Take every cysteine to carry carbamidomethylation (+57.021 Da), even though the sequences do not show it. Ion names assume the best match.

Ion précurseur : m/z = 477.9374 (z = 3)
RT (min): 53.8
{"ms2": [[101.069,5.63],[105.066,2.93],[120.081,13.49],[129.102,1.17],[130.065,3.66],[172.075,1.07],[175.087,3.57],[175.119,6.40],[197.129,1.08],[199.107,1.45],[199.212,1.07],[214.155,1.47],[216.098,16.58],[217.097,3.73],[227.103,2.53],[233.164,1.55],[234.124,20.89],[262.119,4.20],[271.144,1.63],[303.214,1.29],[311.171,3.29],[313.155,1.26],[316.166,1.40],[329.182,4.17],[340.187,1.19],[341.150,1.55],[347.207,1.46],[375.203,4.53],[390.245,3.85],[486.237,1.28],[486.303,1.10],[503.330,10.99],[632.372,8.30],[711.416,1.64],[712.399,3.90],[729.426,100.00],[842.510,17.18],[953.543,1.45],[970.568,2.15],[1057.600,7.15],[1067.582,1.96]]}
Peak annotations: 120.08 [F immonium], 175.12 [y(1)], 199.11 [internal-PE-CO], 216.10 [internal-SQ], 227.10 [internal-PE], 234.12 [a(2)], 262.12 [b(2)], 303.21 [y(2)], 311.17 [internal-LSQ-H2O], 329.18 [internal-LSQ], 340.19 [internal-LPE], 347.21 [a(3)], 375.20 [b(3)], 390.25 [y(3)], 486.30 [y(4)-NH3], 503.33 [y(4)], 632.37 [y(5)], 711.42 [y(6)-H2O], 712.40 [y(6)-NH3], 729.43 [y(6)], 842.51 [y(7)], 953.54 [y(8)-NH3], 970.57 [y(8)], 1057.60 [y(9)]
Putative peptide: NFLSQLPELSKR (confidence 0.99)
Modifications: none; Calculated mass: 1430.7882 Da; Precursor mass error: +1.5 ppm; Explained intensity: 87%; Bond coverage: 10 of 11; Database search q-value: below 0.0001; Observed mass: 1430.790 Da; Stretches of unproven order: N1-F2

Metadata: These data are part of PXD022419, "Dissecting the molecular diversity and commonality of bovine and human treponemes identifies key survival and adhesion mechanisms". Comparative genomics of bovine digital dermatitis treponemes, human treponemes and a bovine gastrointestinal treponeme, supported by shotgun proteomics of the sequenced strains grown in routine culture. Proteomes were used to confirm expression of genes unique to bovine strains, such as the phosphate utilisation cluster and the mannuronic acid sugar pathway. The sample: organism: Treponema phagedenis; material: cell pellet. Peptides were generated by digestion with trypsin. MS instrument: Q Exactive.